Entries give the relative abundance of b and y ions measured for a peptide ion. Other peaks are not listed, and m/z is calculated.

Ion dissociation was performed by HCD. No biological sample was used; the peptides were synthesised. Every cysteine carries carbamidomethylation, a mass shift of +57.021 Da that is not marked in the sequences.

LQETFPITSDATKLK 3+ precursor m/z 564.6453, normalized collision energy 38
863.483   999 "y8" | 762.436   476 "y7" | 242.150   444 "b2" | 1073.620   428 "y10" | 560.377   328 "y5" |
619.309   321 "b5" | 675.404   252 "y6" | 537.314   238 "y10++" | 388.292   199 "y3" | 489.340   187 "y4" |
976.567   183 "y9" | 147.113   168 "y1" | 472.240   146 "b4" | 260.197   139 "y2" | 371.193   125 "b3" |
716.361   62 "b6" | 610.848   52 "y11++" | 381.721   51 "y7++" | 432.245   42 "y8++" | 1220.688   27 "y11" |
280.692   22 "y5++" | 488.787   19 "y9++" | 789.922   14 "y14++" | 338.205   13 "y6++" | 829.445   13 "b7"

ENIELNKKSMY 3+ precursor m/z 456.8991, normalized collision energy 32
182.081   999 "y1" | 506.760   575 "y8++" | 442.239   554 "y7++" | 563.302   302 "y9++" | 770.387   300 "y6" |
528.249   299 "y4" | 385.697   281 "y6++" | 656.344   250 "y5" | 313.122   139 "y2" | 883.471   132 "y7" |
244.093   95 "b2" | 357.177   82 "b3" | 1012.513   68 "y8" | 620.324   54 "y10++" | 328.675   32 "y5++" |
400.154   16 "y3"

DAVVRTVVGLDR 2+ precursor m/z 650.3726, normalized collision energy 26
592.859   999 "y11++" | 1125.626   347 "b11" | 175.119   337 "y1" | 642.357   91 "b6" | 286.140   74 "b3" |
759.436   72 "y7" | 840.494   48 "b8" | 1010.599   45 "b10" | 460.251   38 "y4" | 559.320   33 "y5" |
541.309   32 "b5" | 658.388   29 "y6" | 741.425   28 "b7" | 187.071   28 "b2" | 385.208   26 "b4" |
897.515   19 "b9" | 290.146   13 "y2" | 557.341   13 "y10++"

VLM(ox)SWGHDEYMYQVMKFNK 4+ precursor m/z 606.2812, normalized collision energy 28
737.322   999 "y17+++" | 688.310   438 "y16+++" | 775.016   341 "y18+++" | 213.160   339 "b2" | 667.360   291 "y5" |
766.428   274 "y6" | 895.405   197 "y14++" | 147.113   189 "y1" | 894.487   146 "y7" | 1031.961   140 "y16++" |
1057.550   136 "y8" | 529.279   135 "y8++" | 536.319   120 "y4" | 408.224   119 "y3" | 594.799   99 "y9++" |
798.365   76 "y12++" | 261.156   73 "y2" | 360.195   72 "b3" | 988.445   40 "y15++" | 676.331   37 "y10++" |
659.299   35 "y15+++" | 578.266   31 "y13+++" | 866.895   30 "y13++" | 1234.520   30 "b10" | 447.747   28 "y7++" |
334.183   27 "y5++" | 383.718   23 "y6++" | 536.232   22 "b9++" | 131.081   17 "y2++"

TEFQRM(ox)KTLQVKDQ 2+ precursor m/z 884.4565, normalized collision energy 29
811.422   999 "b13++" | 390.198   759 "y3" | 753.909   706 "b12++" | 489.267   316 "y4" | 689.861   248 "b11++" |
1378.715   234 "b11" | 1279.646   201 "b10" | 1151.588   183 "b9" | 769.411   175 "y12++" | 231.098   148 "b2" |
617.325   124 "y5" | 730.409   113 "y6" | 640.327   113 "b10++" | 937.456   110 "b7" | 831.457   107 "y7" |
262.103   103 "y2" | 147.076   99 "y1" | 662.326   83 "b5" | 1038.504   54 "b8" | 809.361   34 "b6" |
959.552   34 "y8" | 378.166   29 "b3" | 1106.587   27 "y9" | 519.755   14 "b8++"

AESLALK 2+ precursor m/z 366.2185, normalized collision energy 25
531.350   999 "y5" | 201.087   361 "b2" | 660.393   223 "y6" | 331.234   140 "y3" | 260.197   123 "y2" |
147.113   93 "y1" | 444.318   74 "y4" | 288.119   27 "b3" | 401.203   18 "b4" | 266.179   5 "y5++" |
472.240   5 "b5" | 222.663   3 "y4++" | 330.700   1 "y6++"

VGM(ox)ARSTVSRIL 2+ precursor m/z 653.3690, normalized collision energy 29
531.271   999 "b5" | 531.280   999 "b10++" | 587.822   367 "b11++" | 775.467   337 "y7" | 501.806   205 "y9++" |
688.435   150 "y6" | 818.419   138 "b8" | 488.319   130 "y4" | 245.186   126 "y2" | 587.388   92 "y5" |
157.097   77 "b2" | 905.451   76 "b9" | 575.324   71 "y10++" | 401.287   68 "y3" | 304.133   56 "b3" |
132.102   51 "y1"

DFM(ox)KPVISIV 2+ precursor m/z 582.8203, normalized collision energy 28
934.470   999 "b8" | 231.170   496 "y2" | 467.739   445 "b8++" | 847.438   442 "b7" | 118.086   325 "y1" |
734.354   202 "b6" | 1047.554   183 "b9" | 410.138   157 "b3" | 263.103   124 "b2" | 902.538   118 "y8" |
318.202   117 "y3" | 755.503   97 "y7" | 424.223   89 "b7++" | 538.233   60 "b4" | 627.408   46 "y6" |
524.281   41 "b9++" | 431.286   32 "y4" | 367.681   23 "b6++"

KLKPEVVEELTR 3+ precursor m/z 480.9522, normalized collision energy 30
647.336   999 "y5" | 518.293   605 "y4" | 389.251   435 "y3" | 746.404   313 "y6" | 348.226   278 "b6++" |
695.445   254 "b6" | 276.167   212 "y2" | 600.335   167 "y10++" | 175.119   156 "y1" | 536.288   131 "y9++" |
397.760   109 "b7++" | 373.706   105 "y6++" | 242.186   103 "b2" | 596.377   84 "b5" | 370.281   67 "b3" |
1071.568   56 "y9" | 656.877   49 "y11++" | 794.513   49 "b7" | 845.473   38 "y7" | 462.282   37 "b8++" |
298.692   23 "b5++" | 526.803   23 "b9++" | 324.172   18 "y5++" | 195.129   18 "y3++" | 923.556   13 "b8" |
974.515   11 "y8" | 423.240   11 "y7++" | 1052.599   9 "b9" | 259.650   5 "y4++" | 467.334   4 "b4" |
583.345   4 "b10++" | 234.171   2 "b4++"

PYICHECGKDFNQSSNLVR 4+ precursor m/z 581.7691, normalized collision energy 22
743.005   999 "y18+++" | 675.378   786 "y6" | 688.651   710 "y17+++" | 588.346   657 "y5" | 501.314   332 "y4" |
579.577   312 "b14+++" | 550.566   300 "b13+++" | 650.956   262 "y16+++" | 261.123   241 "b2" | 762.865   235 "y13++" |
761.316   207 "b12++" | 400.673   167 "b6++" | 803.437   140 "y7" | 671.297   130 "b5" | 704.295   122 "b11++" |
336.152   116 "b5++" | 274.187   113 "y2" | 175.119   112 "y1" | 608.587   108 "b15+++" | 338.193   95 "y6++" |
387.271   82 "y3" | 827.386   79 "y14++" | 969.399   77 "b16++" | 825.345   73 "b13++" | 459.244   66 "y8++" |
402.222   62 "y7++" | 507.880   61 "b12+++" | 597.613   57 "y15+++" | 682.849   56 "y12++"

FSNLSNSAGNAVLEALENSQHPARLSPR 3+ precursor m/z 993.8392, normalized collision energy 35
1259.641   999 "y24++" | 349.151   578 "b3" | 1216.125   568 "y23++" | 1080.069   519 "y20++" | 1159.104   497 "y22++" |
788.421   433 "y14++" | 1115.588   417 "y21++" | 175.119   404 "y1" | 909.484   296 "y16++" | 959.019   286 "y17++" |
631.839   176 "y11++" | 1316.183   160 "y25++" | 235.108   151 "b2" | 574.818   120 "y10++" | 852.942   118 "y15++" |
696.361   114 "y12++" | 1051.559   104 "y19++" | 467.272   103 "y8++" | 272.172   94 "y2"